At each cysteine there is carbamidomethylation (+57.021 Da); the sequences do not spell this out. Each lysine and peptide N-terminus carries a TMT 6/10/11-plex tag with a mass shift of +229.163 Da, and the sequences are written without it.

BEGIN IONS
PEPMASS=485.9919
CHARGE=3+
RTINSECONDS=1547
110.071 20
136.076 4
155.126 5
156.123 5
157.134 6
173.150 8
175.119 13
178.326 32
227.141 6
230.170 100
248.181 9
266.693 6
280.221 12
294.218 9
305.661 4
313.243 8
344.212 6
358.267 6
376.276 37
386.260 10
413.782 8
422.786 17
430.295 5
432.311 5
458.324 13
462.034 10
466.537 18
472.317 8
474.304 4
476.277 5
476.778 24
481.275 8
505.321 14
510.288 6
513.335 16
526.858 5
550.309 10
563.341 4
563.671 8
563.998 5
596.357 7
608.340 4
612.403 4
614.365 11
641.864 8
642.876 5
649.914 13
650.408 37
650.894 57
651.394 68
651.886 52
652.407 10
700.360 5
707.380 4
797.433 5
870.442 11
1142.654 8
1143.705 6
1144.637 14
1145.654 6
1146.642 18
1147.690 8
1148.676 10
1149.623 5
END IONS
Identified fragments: 376.276 (y1) | 513.335 (y2) | 612.403 (y3) | 422.786 (b4 2+) | 472.317 (b5 2+) | 358.267 (y1-H2O) | 413.782 (b4-H2O 2+) | 110.071 (imm(H)) | 230.170 (tag ion)
Best candidate: GKVTVHK
Confidence in the match: 0.90
Formula: C58[13C]12H121N14[15N]3O15
Theoretical neutral mass: 1454.9542 Da
Precursor error: -0.2 ppm
Intensity explained: 25%
Bonds covered: 3 of 6
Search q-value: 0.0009
Protein match: Protein arginine N-methyltransferase 3 (PRMT3, O60678)
Taxon: Homo sapiens
Precursor neutral mass: 1454.954 Da
Order taken from the database: G1-T4

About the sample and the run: Biological source: Homo sapiens. Experimental condition: material: cultured cells. Peptides were generated by digestion with trypsin. Acquisition: HCD on Orbitrap Fusion Lumos.